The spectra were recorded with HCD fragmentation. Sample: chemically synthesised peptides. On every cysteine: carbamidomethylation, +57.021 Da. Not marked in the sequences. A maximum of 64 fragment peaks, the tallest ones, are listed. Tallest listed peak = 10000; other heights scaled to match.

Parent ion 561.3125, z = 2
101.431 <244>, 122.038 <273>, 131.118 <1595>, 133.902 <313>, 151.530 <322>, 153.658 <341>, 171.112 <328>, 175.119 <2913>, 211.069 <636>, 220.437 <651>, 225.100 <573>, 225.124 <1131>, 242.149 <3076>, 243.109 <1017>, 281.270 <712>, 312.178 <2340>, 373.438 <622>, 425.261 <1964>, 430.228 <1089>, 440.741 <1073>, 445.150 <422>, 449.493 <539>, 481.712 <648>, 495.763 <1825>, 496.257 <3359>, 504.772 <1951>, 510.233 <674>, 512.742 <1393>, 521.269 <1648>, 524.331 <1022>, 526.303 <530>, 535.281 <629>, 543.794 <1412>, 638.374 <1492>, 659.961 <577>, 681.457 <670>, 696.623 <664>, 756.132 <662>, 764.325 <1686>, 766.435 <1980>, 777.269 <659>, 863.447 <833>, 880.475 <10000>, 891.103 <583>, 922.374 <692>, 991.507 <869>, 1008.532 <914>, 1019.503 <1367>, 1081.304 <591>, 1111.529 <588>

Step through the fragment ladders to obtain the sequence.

Taking the precursor at m/z 561.3125 with its charge of 2+, we get a neutral mass of 1120.610 Da.

From a start of water plus a proton (19.018), the y ions read from the C-terminal end:
y1 175.119: +156.101 = R
y2 312.178: +137.059 = H
y3 425.261: +113.083 = L/I
y4 524.331: +99.070 = V
y5 638.374: +114.043 = N
y6 766.435: +128.061 = Q
y7 880.475: +114.040 = N
y8 1008.532: +128.057 = Q
From the last y ion up to MH+: 113.09 = L/I

Sequence matched: IQNQNVIHR (theoretical mass 1120.610 Da). The steps do not tell L from I, so the letters chosen there are not shown by the ladders.

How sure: very strong, 99%
Fragment annotation:
175.119  y1
225.124  b2-NH3
242.149  b2
243.109  int QN
312.178  y2
425.261  y3
440.741  y7^2
496.257  y8-NH3^2
504.772  y8^2
524.331  y4
638.374  y5
766.435  y6
863.447  y7-NH3
880.475  y7
991.507  y8-NH3
1008.532  y8